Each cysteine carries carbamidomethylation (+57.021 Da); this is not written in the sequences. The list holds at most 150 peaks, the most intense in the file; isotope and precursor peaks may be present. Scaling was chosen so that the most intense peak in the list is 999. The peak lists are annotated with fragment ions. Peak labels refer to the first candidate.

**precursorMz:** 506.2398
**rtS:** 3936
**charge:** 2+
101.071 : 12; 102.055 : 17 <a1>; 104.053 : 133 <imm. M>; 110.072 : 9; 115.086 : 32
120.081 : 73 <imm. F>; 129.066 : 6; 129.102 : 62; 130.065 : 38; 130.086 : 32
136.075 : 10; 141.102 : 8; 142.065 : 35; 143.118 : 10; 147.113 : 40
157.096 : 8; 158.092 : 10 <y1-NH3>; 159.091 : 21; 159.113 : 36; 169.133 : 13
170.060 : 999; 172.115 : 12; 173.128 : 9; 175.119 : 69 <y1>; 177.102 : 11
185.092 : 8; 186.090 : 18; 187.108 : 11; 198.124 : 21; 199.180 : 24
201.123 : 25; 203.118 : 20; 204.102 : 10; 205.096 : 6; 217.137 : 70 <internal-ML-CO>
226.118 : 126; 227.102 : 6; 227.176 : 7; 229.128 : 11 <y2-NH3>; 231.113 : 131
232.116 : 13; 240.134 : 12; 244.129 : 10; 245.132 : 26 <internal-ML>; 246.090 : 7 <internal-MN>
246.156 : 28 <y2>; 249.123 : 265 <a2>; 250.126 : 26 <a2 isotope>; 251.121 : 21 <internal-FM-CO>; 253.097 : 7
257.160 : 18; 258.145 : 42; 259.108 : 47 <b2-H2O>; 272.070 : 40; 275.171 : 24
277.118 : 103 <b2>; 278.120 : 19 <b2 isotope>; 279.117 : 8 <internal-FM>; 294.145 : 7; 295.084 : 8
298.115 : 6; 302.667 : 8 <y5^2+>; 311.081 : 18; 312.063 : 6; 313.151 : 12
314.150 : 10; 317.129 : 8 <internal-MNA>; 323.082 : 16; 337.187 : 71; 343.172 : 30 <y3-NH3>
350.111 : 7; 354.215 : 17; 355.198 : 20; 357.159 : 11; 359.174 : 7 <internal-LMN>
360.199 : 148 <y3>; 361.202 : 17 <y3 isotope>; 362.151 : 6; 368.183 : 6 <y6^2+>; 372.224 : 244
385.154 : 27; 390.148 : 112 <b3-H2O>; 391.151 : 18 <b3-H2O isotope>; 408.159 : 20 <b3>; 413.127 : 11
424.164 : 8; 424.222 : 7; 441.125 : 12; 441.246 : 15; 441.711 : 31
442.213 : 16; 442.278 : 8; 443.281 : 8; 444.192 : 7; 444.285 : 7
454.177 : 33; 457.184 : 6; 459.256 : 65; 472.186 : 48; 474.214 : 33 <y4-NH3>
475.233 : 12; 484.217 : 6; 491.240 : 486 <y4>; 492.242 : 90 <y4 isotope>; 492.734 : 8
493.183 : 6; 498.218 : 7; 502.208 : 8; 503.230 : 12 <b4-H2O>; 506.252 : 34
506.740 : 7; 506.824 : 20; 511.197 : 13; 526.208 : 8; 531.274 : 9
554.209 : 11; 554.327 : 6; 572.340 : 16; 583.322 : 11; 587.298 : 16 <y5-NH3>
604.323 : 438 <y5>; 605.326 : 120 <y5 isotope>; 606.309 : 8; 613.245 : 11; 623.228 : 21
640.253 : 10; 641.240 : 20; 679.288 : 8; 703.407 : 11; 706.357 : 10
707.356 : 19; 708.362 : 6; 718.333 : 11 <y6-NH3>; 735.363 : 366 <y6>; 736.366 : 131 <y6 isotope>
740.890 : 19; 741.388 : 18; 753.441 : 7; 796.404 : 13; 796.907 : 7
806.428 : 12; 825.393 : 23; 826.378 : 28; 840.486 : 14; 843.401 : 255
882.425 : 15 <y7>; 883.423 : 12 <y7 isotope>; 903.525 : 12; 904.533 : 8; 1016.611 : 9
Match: EFMLMNAR
P(correct): 0.99
Runners-up: none in contention
Modifications: none
Molecular formula: C43H70N12O12S2
Species: Homo sapiens
Residues the ladder does not order: none

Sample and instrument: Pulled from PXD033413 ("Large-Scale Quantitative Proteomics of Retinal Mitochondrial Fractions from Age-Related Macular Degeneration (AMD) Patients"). Species: Homo sapiens. Sample conditions: material: retinal pigment epithelium, organelle-enriched fraction; clinical group: early AMD (Minnesota Grading System stage 2). Enzymatic digestion was performed using trypsin. Recorded on Orbitrap Fusion Lumos.